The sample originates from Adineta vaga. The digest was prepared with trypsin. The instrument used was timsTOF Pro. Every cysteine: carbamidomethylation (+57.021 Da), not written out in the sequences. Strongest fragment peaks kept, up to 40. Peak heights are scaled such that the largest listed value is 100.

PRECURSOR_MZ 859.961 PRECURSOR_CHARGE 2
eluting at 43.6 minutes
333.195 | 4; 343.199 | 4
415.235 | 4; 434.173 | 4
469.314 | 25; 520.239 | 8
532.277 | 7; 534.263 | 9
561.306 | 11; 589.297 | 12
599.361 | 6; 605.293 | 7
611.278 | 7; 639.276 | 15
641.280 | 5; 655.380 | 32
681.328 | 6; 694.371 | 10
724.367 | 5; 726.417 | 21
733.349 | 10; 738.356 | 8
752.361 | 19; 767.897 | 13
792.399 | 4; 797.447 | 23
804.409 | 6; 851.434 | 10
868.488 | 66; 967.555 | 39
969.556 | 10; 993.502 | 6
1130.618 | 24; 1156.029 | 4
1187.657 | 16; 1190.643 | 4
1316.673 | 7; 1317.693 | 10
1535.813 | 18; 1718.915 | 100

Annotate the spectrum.
469.314  y4
655.380  y6 +GE
726.417  y7 +A
797.447  y8 +A
868.488  y9 +A
967.555  y10 +V
1130.618  y11 +Y
1187.657  y12 +G
1316.673  y13 +E
694.371  y14(2+) +A
767.897  y15(2+) +F
532.277  b5
589.297  b6 +G
752.361  b7 +Y
851.434  b8 +V
993.502  b10 +AA
561.306  a6
724.367  a7
1718.915  prec

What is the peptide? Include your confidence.
1. IAFAEGYVAAAGEPKPK (confidence 0.99)

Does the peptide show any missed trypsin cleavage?
No missed sites.

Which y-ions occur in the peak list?
y4, y6, y7, y8, y9, y10, y11, y12, y13, y14 and y15.

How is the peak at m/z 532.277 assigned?
Ion: b5. m/z: 532.277. Corresponds to the first 5 residues (IAFAE), charge 1+.